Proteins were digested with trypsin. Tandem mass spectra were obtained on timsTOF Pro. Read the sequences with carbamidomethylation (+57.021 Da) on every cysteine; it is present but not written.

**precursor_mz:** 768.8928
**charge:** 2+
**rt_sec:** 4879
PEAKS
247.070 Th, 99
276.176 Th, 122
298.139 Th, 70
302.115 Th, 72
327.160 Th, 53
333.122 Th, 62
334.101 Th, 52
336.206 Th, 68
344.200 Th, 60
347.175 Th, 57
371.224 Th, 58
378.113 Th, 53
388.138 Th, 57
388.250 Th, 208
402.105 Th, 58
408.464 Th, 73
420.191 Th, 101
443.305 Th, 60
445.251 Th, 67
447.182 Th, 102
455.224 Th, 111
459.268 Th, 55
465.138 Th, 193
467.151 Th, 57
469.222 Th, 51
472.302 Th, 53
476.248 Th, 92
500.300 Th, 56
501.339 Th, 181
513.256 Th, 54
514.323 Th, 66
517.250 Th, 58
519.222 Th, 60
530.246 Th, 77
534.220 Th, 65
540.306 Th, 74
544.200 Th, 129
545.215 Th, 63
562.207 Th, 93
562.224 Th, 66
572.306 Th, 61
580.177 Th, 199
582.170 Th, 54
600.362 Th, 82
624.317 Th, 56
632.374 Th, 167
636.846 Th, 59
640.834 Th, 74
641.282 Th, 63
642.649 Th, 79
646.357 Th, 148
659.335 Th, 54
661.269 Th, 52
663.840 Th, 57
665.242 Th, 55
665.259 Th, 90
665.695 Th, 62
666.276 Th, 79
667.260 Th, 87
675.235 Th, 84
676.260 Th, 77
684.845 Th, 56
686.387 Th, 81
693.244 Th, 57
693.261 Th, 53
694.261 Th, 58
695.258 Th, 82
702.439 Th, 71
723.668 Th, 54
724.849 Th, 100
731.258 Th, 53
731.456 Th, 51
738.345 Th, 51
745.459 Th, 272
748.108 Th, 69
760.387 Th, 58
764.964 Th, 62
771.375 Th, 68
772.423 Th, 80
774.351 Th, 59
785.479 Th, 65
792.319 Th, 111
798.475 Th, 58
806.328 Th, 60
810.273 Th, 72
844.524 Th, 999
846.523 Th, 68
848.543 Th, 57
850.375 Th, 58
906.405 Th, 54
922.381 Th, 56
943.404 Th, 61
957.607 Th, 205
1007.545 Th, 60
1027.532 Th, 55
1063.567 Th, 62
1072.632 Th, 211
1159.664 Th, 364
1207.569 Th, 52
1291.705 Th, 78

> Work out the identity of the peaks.
388.250 [y3 +IQK]; 501.339 [y4 +L]; 632.374 [y5 +M]; 745.459 [y6 +L]; 844.524 [y7 +V]; 957.607 [y8 +I]; 1072.632 [y9 +N(+0.98)]; 1159.664 [y10 +S]; 247.070 [b2 +MD]; 378.113 [b3 +M]; 465.138 [b4 +S]; 580.177 [b5 +N(+0.98)]; 693.261 [b6 +I]; 792.319 [b7 +V]; 371.224 [y3-NH3]; 636.846 [y11-H2O^2]; 675.235 [b6-H2O]; 665.259 [a6]; 760.387 [prec-NH3^2]; 334.101 [int. DMS]

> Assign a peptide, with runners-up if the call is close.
{"MDMSN(+0.98)IVLMLIQK": "99%"}

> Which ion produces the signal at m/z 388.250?
The m/z 388.250 peak is y3, meaning the last 3 residues (IQK), charge 1+.

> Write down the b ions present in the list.
b2, b3, b4, b5, b6 and b7.